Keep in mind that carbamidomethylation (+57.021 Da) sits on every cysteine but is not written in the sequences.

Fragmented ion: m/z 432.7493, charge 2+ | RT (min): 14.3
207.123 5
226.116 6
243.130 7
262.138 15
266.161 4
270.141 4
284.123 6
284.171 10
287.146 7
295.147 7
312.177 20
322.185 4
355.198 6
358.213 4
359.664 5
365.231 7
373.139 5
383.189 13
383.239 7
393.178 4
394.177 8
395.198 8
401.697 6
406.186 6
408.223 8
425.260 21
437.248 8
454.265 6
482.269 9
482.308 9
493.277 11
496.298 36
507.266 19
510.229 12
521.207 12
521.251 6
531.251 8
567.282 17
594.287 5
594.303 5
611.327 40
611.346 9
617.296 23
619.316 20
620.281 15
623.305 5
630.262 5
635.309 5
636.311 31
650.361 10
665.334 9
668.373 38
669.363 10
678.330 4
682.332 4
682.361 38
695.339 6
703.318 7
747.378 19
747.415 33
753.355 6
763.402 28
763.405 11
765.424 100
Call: VPGEVVHK
Posterior probability: 0.99
Close rivals: n/a
Calculated monoisotopic mass: 863.4865 Da
Explained intensity: 32%
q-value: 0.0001
Protein's organism: Caulobacter vibrioides
Observed mass: 863.484 Da
Residues whose order the peaks leave open: H7-K8
What each peak is: y2-H2O at 266.16 | PGE internal at 284.12 | y2 at 284.17 | a4 at 355.20 | y3-H2O at 365.23 | b4 at 383.19 | y3 at 383.24 | y4 at 482.31 | y5 at 611.35 | PGEVVH internal at 619.32 | y6-H2O at 650.36 | y6 at 668.37 | y7-H2O at 747.42 | y7 at 765.42

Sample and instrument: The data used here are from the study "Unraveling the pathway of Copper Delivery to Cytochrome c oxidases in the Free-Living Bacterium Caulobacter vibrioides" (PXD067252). Species of origin: Caulobacter vibrioides NA1000. Sample conditions: strain: NA1000; material: whole cells. Protease for the digest: trypsin. Measurements were performed with timsTOF Pro as the instrument.